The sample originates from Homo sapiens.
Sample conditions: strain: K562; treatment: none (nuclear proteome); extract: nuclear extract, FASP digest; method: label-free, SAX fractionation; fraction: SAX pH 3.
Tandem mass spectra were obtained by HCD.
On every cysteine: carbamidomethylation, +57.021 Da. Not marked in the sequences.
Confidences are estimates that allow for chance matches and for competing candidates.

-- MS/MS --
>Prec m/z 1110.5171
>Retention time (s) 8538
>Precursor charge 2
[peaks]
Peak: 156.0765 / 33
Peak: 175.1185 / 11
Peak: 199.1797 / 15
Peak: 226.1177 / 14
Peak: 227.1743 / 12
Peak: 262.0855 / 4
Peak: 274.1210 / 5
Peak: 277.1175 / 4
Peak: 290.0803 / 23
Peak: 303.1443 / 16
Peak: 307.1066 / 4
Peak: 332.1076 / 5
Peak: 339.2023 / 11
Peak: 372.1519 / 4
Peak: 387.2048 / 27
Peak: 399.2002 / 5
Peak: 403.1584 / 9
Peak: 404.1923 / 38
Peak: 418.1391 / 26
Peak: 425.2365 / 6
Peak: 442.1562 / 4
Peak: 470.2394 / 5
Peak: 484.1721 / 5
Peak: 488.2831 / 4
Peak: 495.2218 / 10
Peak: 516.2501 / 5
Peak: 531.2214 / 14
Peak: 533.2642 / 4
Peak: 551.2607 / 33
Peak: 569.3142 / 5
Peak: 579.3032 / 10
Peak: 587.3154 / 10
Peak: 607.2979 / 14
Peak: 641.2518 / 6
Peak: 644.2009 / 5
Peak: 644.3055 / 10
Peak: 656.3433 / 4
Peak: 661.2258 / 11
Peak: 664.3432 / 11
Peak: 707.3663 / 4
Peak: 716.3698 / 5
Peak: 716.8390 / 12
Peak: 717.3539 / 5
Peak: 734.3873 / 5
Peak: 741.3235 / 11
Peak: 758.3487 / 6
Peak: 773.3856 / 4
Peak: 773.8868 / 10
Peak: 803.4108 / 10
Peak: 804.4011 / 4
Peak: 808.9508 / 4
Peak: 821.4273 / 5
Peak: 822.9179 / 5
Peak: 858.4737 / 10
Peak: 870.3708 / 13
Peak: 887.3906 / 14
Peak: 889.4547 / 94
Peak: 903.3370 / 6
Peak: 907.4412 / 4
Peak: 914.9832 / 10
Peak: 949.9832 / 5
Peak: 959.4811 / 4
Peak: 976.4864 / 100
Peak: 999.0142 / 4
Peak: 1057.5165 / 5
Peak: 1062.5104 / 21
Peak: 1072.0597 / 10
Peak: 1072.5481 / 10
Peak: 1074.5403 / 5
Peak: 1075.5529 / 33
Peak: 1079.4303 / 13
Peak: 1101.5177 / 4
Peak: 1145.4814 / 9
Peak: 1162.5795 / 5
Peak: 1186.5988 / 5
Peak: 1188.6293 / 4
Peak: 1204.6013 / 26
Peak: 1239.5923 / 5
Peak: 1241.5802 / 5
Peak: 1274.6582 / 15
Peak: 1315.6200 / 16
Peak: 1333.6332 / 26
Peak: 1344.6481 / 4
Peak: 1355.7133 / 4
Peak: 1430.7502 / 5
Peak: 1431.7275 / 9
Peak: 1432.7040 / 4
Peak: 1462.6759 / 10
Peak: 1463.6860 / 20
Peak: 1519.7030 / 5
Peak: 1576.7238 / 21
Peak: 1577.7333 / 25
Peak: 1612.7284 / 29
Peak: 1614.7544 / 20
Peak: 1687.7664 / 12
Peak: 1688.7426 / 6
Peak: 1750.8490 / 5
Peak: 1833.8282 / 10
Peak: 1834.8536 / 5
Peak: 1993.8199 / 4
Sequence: LLCEQNEEEVSPQLFTFH
Probability correct: 99%
Chemical formula: C98H146N24O33S
Mass error: -0.4 ppm
Intensity explained: 62%
Precursor neutral mass: 2219.020 Da
What each peak is: 976.4864 y8+, 889.4547 y7+, 404.1923 y3+, 1075.5529 y9+, 551.2607 y4+, 156.0765 y1+, 387.2048 b3+, 1333.6332 y11+, 1204.6013 y10+, 418.1391 internal CEQ, 1577.7333 y13+ iso1, 290.0803 internal CE, 1576.7238 y13+, 303.1443 y2+, 1315.6200 y11-H2O+, 199.1797 a2+, 887.3906 b7+, 226.1177 internal PQ, 531.2214 internal LCEQ, 870.3708 b7-NH3+, 1687.7664 y14-NH3+, 227.1743 b2+, 664.3432 y5+, 741.3235 b6-NH3+, 339.2023 internal PQL, 644.3055 b5+, 1462.6759 y12+, 587.3154 internal PQLFT, 1833.8282 y15+, 1145.4814 b9+, 758.3487 b6+, 516.2501 b4+, 274.1210 internal LC, 734.3873 internal PQLFTF, 372.1519 internal EQN, 1101.5177 precursor-H2O++, 262.0855 internal CE-CO